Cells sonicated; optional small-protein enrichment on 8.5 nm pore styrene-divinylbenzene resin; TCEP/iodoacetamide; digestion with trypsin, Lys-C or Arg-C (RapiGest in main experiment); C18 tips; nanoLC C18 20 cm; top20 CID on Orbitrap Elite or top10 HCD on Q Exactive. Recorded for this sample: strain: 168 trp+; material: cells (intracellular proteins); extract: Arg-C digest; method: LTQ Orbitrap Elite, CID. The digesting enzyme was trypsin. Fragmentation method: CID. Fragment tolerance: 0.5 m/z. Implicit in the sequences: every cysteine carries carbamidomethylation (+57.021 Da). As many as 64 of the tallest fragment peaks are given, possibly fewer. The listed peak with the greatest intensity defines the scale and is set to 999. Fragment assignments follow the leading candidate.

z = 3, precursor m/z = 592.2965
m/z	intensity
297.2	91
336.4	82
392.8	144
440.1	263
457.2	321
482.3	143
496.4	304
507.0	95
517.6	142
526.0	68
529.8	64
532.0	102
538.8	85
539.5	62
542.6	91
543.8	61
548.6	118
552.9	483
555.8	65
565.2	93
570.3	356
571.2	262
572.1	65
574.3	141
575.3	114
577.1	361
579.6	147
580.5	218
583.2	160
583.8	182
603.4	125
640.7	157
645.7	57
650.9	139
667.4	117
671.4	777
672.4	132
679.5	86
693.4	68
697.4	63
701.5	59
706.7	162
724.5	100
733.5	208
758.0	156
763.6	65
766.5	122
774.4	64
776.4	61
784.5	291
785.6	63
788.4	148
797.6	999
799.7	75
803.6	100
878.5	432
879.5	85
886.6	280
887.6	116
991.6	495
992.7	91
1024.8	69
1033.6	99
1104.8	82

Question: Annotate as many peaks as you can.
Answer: 457.2 is y3 +M[Oxidation]KY | 570.3 is y4 +L | 671.4 is y5 +T | 336.4 is y5²⁺ | 784.5 is y6 +L | 392.8 is y6²⁺ | 507.0 is y8²⁺ +DI | 645.7 is y10²⁺ +DY | 763.6 is b6 | 878.5 is b7 +D | 991.6 is b8 +I | 496.4 is b8²⁺ | 1104.8 is b9 +L | 552.9 is b9²⁺ | 603.4 is b10²⁺ +T | 733.5 is b12²⁺ +LM[Oxidation] | 797.6 is b13²⁺ +K | 766.5 is y6-H2O | 701.5 is y11-H2O²⁺ | 650.9 is b11-H2O²⁺ | 724.5 is b12-H2O²⁺ | 672.4 is y5 M+1 | 785.6 is y6 M+1 | 879.5 is b7 M+1 | 992.7 is b8 M+1

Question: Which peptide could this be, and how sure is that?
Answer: NKLEDYDILTLM[Oxidation]KY (confident)